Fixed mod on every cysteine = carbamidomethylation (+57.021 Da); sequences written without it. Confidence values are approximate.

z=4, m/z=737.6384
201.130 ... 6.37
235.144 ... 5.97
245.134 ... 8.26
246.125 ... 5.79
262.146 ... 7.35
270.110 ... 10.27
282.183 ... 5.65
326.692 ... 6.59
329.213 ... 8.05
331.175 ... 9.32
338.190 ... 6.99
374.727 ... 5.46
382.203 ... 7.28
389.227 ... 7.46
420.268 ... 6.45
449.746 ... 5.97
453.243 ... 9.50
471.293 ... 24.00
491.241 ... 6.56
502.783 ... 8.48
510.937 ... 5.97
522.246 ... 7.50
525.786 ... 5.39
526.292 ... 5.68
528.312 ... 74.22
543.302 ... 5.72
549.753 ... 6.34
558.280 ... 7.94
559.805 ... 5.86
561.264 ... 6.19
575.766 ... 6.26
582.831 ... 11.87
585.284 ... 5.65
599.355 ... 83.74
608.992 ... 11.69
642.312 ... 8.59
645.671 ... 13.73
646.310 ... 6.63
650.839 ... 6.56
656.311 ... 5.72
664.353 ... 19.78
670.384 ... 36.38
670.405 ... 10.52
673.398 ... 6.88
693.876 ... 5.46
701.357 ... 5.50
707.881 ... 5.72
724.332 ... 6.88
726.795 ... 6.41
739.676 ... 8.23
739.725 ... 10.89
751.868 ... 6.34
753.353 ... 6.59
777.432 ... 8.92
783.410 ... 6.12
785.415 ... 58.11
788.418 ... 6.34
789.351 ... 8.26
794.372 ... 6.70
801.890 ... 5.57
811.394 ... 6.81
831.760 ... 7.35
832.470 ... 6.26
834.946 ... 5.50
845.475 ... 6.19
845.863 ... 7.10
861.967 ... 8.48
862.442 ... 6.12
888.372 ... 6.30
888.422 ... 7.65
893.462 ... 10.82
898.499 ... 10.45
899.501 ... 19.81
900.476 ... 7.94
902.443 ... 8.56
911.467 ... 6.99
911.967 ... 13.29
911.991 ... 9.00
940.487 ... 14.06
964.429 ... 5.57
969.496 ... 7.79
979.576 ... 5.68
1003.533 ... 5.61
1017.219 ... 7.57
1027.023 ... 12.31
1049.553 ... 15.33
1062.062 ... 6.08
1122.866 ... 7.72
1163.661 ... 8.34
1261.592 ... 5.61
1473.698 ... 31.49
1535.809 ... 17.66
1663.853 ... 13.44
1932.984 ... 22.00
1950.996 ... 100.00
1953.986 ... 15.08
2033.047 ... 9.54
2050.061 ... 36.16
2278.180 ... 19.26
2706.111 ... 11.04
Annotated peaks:
y(4) 471.293
y(5) 528.312
y(6) 599.355
y(7) 670.384
y(8) 785.415
y(9) 898.499
y(17)++ 893.462
b(11) 1049.553
b(18)++ 911.467
b(19) 1950.996
b(20) 2050.061
b(22) 2278.180
b(19)-H2O 1932.984
b(20)-NH3 2033.047
b(18)++ M+1 911.967
Possible peptides:
* GVAGAHGLICLLSDKIDTEVLDAAGPNLK: moderate
* GVAGAHGLLCLLSDKIDTEVLDAAGPNLK: very weak

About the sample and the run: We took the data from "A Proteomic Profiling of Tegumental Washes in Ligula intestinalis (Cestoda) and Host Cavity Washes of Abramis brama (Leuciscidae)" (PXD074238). The study characterises the host–parasite interface between Ligula intestinalis plerocercoids and their fish host, the common bream. Proteomes of tegumental washes from the parasite surface and of body cavity washes from infected and uninfected bream were compared, with each sample run in duplicate. Sample conditions: extract: PBS wash with protease inhibitors. Protease for the digest: trypsin. The data come from timsTOF Pro.